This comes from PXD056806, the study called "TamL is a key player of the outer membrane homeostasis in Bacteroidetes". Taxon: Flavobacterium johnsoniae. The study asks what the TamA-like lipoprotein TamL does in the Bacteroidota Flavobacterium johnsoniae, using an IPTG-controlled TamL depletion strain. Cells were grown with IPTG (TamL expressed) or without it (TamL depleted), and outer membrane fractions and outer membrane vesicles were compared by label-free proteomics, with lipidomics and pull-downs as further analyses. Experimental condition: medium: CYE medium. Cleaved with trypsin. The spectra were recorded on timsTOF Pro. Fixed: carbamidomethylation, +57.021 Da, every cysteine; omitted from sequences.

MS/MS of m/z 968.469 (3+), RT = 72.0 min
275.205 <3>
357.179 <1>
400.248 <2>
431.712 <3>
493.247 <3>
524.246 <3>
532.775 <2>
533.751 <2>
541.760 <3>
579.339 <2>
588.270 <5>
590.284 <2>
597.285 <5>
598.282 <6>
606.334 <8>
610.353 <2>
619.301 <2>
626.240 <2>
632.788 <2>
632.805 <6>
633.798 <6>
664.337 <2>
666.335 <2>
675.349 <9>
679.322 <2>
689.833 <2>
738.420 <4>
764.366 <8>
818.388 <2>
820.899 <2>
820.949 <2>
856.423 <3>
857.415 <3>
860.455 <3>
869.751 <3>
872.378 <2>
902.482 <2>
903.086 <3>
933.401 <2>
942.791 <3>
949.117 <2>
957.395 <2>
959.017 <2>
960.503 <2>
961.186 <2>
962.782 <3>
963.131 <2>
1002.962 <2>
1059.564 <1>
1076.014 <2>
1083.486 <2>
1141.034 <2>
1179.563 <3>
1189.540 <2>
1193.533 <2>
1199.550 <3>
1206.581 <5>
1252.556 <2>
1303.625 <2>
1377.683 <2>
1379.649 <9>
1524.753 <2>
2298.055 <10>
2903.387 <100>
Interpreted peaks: y2 (275.205) | int(IEN) (357.179) | b5 (493.247) | b10-H2O(2+) (524.246) | y8(2+) (532.775) | b11-H2O(2+) (588.270) | y9(2+) (590.284) | b11(2+) (597.285) | b6 (606.334) | y5 (610.353) | b12(2+) (632.805) | y6 (738.420) | b15-H2O(2+) (818.388) | precursor-NH3(3+) (962.782) | y18-H2O(2+) (1076.014) | b19(2+) (1083.486) | y19-NH3(2+) (1141.034) | y9 (1179.563) | b21-NH3(2+) (1189.540) | b11 (1193.533) | b13 (1377.683) | y11 (1379.649) | b14 (1524.753) | y19 (2298.055) | precursor (2903.387)
Best match: ANIGHIENDTQALFEADYYQTFSKK
Conf.: 0.90
Matched intensity: 63%
Cleavages seen: 11 of 24
Protein: YaiO beta-barrel domain-containing protein (Fjoh_3923, A5FCY8)
Location: 214-238
Stretches of unproven order: A1-H5, E7-Q11, E15-A16, T21-S23